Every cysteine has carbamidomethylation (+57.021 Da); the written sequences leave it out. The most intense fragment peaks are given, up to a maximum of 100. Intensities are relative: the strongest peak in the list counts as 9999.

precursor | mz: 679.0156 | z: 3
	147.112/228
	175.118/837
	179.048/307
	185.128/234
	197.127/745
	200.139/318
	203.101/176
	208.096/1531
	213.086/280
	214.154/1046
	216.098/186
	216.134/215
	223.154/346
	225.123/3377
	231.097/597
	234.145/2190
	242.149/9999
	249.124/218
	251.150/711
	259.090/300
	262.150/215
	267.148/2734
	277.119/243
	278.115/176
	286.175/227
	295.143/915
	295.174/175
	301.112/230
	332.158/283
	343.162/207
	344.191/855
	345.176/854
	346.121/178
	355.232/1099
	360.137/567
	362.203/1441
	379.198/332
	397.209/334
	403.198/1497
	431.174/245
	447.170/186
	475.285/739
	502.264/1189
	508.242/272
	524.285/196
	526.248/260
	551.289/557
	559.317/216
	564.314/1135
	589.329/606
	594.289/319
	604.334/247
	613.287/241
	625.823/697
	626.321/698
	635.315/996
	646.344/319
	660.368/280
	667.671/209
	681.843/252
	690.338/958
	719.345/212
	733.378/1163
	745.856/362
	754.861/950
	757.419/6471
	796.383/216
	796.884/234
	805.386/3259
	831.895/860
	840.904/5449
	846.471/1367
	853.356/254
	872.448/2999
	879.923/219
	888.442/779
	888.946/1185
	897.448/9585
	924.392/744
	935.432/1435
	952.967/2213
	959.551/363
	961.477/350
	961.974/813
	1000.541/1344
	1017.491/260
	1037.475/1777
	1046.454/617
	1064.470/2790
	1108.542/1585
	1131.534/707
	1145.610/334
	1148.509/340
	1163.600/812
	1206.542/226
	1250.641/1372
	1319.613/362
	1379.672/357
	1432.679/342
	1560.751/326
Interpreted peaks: y1 (147.112), int LA (185.128), int TE-CO (203.101), int DP (213.086), a2 (214.154), int QS (216.098), y2-H2O (216.134), b2-NH3 (225.123), int TE (231.097), y2 (234.145), b2 (242.149), int EE (259.090), int LAT (286.175), y5++ (295.174), y3-H2O (344.191), y3-NH3 (345.176), int EES (346.121), b3 (355.232), int TEE (360.137), y3 (362.203), int SYK (379.198), int ATEE (431.174), int TEES (447.170), y4 (475.285), int ESYK (508.242), int PANIQ (524.285), y5 (589.329), y11++ (625.823), y11++ 13C (626.321), y6 (660.368), y12++ (690.338), y13-H2O++ (745.856), y13++ (754.861), y7 (757.419), y14-H2O++ (796.383), y14-NH3++ (796.884), y14++ (805.386), y15-H2O++ (831.895), y15++ (840.904), y16-H2O++ (888.442), y16-NH3++ (888.946), y16++ (897.448), y17-NH3++ (952.967), y17++ (961.477), y9 (1000.541), b9-H2O (1017.491), y10-H2O (1145.610), b10 (1163.600), y11 (1250.641), y12 (1379.672), b14 (1560.751)
Candidates:
  LQLATEESYKDPANIQSK (high, 99%)
Formula: C88H143N23O32; Matched intensity: 65%; Bonds covered: 16 of 17; Protein: Spectrin alpha chain (NEZAVI_LOCUS11186, A0A9P0HHY6); Protein's organism: Nezara viridula; Neutral mass: 2034.025 Da

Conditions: The sample under study is from Nezara viridula. Conditions of this sample: material: salivary glands; sex and stage: mature female; extract: soluble protein extract, trypsin digest. Proteins were digested with trypsin. Acquired on Q Exactive Plus.